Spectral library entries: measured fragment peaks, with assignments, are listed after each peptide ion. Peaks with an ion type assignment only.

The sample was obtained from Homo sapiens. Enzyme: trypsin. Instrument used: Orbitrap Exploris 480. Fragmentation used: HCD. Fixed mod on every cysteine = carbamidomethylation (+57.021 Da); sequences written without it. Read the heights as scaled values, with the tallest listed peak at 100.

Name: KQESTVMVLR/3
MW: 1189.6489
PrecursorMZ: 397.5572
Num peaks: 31
120.081 3 b2-H2O++
158.093 5 y1-NH3
175.119 36 y1
185.165 3 int. VL-CO
203.121 14 int. VM-CO
213.160 3 int. VL
231.116 10 int. VM
239.151 3 b2-H2O
240.133 4 b2-NH3
257.160 5 b2
259.659 3 y4++
271.176 18 y2-NH3
278.643 3 b5-H2O++
288.202 31 y2
358.208 3 a3
370.245 3 y3-NH3
386.202 4 b3
387.271 60 y3
445.239 3 a4
455.224 6 b4-H2O
473.236 4 b4
501.286 2 y4-NH3
518.311 100 y4
546.290 2 a5
556.271 21 b5-H2O
574.281 24 b5
617.377 10 y5
645.358 2 a6
655.342 5 b6-H2O
673.350 10 b6
804.390 2 b7
Certainty: 0.99

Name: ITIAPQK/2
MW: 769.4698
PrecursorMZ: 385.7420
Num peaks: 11
129.102 40 y1-H2O
147.112 7 y1
187.144 50 a2
197.130 8 b2-H2O
215.139 22 b2
226.118 30 int. PQ
257.162 7 y2-H2O
372.222 100 y3
443.261 43 y4
556.348 23 y5
657.391 32 y6
Certainty: 0.99

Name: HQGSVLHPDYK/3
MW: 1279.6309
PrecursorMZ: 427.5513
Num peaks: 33
129.102 87 y1-H2O
130.086 37 y1-NH3
136.076 46 imm. Y
147.113 55 y1
185.092 13 int. PD-CO
213.087 46 int. PD
235.119 8 int. HP
249.097 19 b2-NH3
251.152 9 int. LH
261.632 6 y4++
266.125 37 b2
292.166 13 y2-H2O
310.176 100 y2
330.160 6 y5++
350.147 15 int. HPD
376.150 12 int. PDY
380.196 13 b7++
392.169 7 b4-H2O
410.176 12 b4
425.202 15 y3
481.250 12 a5
486.237 23 b9++
491.232 20 b5-H2O
504.241 5 y4-H2O
509.246 29 b5
522.256 64 y4
594.337 17 a6
604.322 12 b6-H2O
622.330 60 b6
641.299 11 y5-H2O
659.311 9 y5
759.384 10 b7
772.401 6 y6
Certainty: 0.99

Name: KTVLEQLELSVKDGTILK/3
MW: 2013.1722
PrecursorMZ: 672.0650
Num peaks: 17
129.102 100 y1-H2O
130.087 18 y1-NH3
147.113 36 y1
260.198 24 y2
531.356 12 y5
646.370 12 y6
658.395 16 y12++
722.416 16 y13++
774.468 21 y7
786.952 14 y14++
787.460 15 y14++ 13C
812.460 15 b15-H2O++
873.541 14 y8
941.533 23 b8
960.572 33 y9
1073.644 21 y10
1202.686 16 y11
Certainty: 0.99